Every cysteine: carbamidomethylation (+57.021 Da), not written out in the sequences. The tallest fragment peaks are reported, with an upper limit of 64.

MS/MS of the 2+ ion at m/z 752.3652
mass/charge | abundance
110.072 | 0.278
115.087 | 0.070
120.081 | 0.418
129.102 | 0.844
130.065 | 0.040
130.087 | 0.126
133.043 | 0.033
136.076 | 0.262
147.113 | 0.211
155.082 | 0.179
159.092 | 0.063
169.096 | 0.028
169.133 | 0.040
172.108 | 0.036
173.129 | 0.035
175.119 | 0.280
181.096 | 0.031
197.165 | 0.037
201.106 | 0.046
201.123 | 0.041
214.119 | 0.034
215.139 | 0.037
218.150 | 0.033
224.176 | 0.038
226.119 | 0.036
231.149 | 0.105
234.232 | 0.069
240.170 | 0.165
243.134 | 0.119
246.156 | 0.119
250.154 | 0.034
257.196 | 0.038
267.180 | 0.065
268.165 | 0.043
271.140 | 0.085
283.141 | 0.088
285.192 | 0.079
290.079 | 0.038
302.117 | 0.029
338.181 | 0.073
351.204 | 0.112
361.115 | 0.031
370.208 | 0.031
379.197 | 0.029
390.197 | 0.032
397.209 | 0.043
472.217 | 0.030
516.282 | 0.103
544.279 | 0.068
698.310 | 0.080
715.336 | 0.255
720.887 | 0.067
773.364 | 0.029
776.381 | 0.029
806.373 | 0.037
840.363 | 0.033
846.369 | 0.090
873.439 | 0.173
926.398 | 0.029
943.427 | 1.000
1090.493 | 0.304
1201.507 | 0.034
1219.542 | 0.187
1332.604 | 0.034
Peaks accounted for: 120.081 [imm F]; 172.108 [b1]; 175.119 [y1]; 215.139 [int. IE-28]; 243.134 [int. IE]; 246.156 [y2]; 257.196 [a2]; 267.180 [b2-18]; 268.165 [b2-17]; 285.192 [b2]; 397.209 [b3-17]; 472.217 [y8^2+]; 544.279 [b4-17]; 698.310 [y6-17]; 715.336 [y6]; 846.369 [y7]; 926.398 [y8-17]; 943.427 [y8]; 1090.493 [y9]; 1219.542 [y10]
Ranking:
1. [Carbamyl]-KIEFPMPNEEAR [99%]
PTMs: carbamylation on the N-terminus
Theoretical neutral mass: 1502.7188 Da
Error: -1.9 ppm
Matched intensity: 46%
Species: Homo sapiens
Neutral mass: 1502.716 Da
Order not shown by the fragments: P7-E10

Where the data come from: The sample under study is from Homo sapiens. Conditions of this sample: material: lung tissue; clinical group: lung squamous cell carcinoma tumor; method: label-free LC-MS/MS, Q Exactive, basic reversed-phase fractionation; fraction: bRPLC fraction 12. Enzymatic digestion was performed using trypsin. Fragment ions were generated by HCD.